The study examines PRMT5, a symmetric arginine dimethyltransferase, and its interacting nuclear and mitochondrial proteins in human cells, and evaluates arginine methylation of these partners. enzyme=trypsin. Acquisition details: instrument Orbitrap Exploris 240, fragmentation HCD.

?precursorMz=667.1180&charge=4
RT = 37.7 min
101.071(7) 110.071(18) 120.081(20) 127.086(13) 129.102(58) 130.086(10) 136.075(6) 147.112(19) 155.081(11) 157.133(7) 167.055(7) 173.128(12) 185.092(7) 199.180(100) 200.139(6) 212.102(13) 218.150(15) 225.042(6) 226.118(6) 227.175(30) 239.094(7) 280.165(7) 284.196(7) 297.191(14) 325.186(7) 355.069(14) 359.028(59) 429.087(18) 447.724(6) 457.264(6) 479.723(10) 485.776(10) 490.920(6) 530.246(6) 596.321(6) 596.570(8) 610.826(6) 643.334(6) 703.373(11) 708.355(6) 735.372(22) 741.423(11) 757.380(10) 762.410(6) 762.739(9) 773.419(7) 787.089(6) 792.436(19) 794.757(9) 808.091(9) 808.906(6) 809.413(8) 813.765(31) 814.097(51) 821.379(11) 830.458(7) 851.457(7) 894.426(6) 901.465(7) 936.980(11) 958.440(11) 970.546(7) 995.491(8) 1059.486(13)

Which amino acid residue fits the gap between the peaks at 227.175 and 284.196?
Gap of 57.021 observed, consistent with residue mass 57.021 for glycine (G).

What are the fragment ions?
147.112 -> y1 +K | 218.150 -> y2 +A | 821.379 -> y7 | 958.440 -> y8 +H | 479.723 -> y8 2+ | 1059.486 -> y9 +T | 530.246 -> y9 2+ | 643.334 -> y11 2+ +LL | 735.372 -> y13 2+ +PS | 808.906 -> y14 2+ +F | 901.465 -> y16 2+ +GK | 936.980 -> y17 2+ +A | 762.410 -> y21 3+ | 794.757 -> y22 3+ +P | 596.321 -> y22 4+ | 813.765 -> y23 3+ +G | 851.457 -> y24 3+ +L | 227.175 -> b2 +IL | 284.196 -> b3 +G | 129.102 -> y1-H2O | 130.086 -> y1-NH3 | 200.139 -> y2-H2O | 757.380 -> y7-CH4SO | 447.724 -> y8-CH4SO 2+ | 995.491 -> y9-CH4SO | 703.373 -> y13-CH4SO 2+ | 199.180 -> a2 | 127.086 -> int GP-CO | 155.081 -> int GP | 185.092 -> int PS | 212.102 -> int GPG | 325.186 -> int LGPG | 110.071 -> immonium H | 120.081 -> immonium F | 596.570 -> y22 4+ 13C | 762.739 -> y21 3+ 13C | 809.413 -> y14 2+ 13C | 814.097 -> y23 3+ 13C

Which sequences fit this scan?
ILGPGLNKAGKFPSLLTHNENM[Oxidation]VAK, 0.99